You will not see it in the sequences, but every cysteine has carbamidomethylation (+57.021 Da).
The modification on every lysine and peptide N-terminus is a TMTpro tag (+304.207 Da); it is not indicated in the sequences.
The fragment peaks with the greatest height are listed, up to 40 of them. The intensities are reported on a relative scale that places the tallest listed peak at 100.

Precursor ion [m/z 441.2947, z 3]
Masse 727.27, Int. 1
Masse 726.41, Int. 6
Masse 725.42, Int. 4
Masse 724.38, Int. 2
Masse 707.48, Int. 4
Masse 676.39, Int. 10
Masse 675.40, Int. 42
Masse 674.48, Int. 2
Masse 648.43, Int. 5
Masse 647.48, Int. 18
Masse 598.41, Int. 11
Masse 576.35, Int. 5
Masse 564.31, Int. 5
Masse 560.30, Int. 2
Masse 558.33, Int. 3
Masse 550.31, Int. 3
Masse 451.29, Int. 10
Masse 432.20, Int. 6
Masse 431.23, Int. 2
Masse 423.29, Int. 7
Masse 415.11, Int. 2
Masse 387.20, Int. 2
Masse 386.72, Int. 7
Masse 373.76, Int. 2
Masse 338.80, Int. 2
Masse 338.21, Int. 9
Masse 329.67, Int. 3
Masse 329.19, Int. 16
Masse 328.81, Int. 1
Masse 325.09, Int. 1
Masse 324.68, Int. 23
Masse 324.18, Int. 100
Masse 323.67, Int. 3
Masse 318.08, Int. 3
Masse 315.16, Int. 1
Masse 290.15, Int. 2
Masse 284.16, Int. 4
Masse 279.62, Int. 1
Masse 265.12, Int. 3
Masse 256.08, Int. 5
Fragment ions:
451.29,y1
550.31,y2
647.48,y3
324.18,y3++
576.35,b3
675.40,b4
338.21,b4++
386.72,b5++
558.33,b3-H2O
329.19,b4-H2O++
648.43,y3 isotope
676.39,b4 isotope
Candidate: AVTVPVK - very strong, 98%
PTMs: only the fixed ones
Chemical formula: C49[13C]14H110N10[15N]4O15
Calculated monoisotopic mass: 1320.8626 Da
Cleavages seen: 4 of 6
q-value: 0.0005

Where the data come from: The specimen is from Streptomyces formicae. Recorded for this sample: material: whole-cell biomass; medium: SFM agar; time: 5 days growth. Enzyme: trypsin. Instrument: Orbitrap Eclipse, CID. The fragment scans are low resolution (about ±0.5 m/z).